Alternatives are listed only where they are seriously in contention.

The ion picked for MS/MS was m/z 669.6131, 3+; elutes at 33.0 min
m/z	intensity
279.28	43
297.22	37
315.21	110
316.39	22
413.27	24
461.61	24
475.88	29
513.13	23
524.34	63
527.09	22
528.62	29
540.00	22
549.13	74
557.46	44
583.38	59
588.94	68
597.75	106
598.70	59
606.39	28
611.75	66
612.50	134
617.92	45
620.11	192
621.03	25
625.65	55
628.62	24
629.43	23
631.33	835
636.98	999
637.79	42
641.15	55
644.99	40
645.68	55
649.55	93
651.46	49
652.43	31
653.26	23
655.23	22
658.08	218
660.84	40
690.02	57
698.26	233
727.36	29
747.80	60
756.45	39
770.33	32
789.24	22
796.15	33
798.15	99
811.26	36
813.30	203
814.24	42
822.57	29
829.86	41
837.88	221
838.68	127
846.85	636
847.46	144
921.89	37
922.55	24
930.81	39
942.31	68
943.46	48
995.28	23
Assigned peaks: 698.26 y6 | 813.30 y7 | 942.31 y8 | 747.80 y13++ | 846.85 y15++ | 315.21 b3 | 612.50 b6 | 727.36 b7 | 597.75 b11++ | 655.23 b12++ | 770.33 b14++ | 649.55 y12-H3PO4++ | 837.88 y15-H2O++ | 297.22 b3-H2O | 606.39 b12-H3PO4++ | 798.15 y14++ or y15-H3PO4++ | 636.98 p-H3PO4+++ | 814.24 y7 isotope | 943.46 y8 isotope
Peptide call: KSVPTVDS[+79.9663]GNEDDDSSFK
P(correct): 99%
Chemical formula: C79H124N21O38P
Monoisotopic mass: 2005.8154 Da
Bond coverage: 8 of 17
Source protein: Eukaryotic translation initiation factor 5B (Eif5b, Q05D44)
Termini: one end was not made by the enzyme
Stretches of unproven order: K1-V3, P4-T5, S8-N10, S15-K18

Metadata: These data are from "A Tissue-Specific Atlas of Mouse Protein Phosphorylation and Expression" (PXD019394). The biological source of the sample is Mus musculus. The sample: run type: fraction series; material: testis; extract: phosphopeptides, SCX-IMAC enrichment; fraction: 10. Proteins were cut into peptides with trypsin. These are CID spectra acquired on LTQ Orbitrap. The fragment scans are low resolution (about ±0.5 m/z).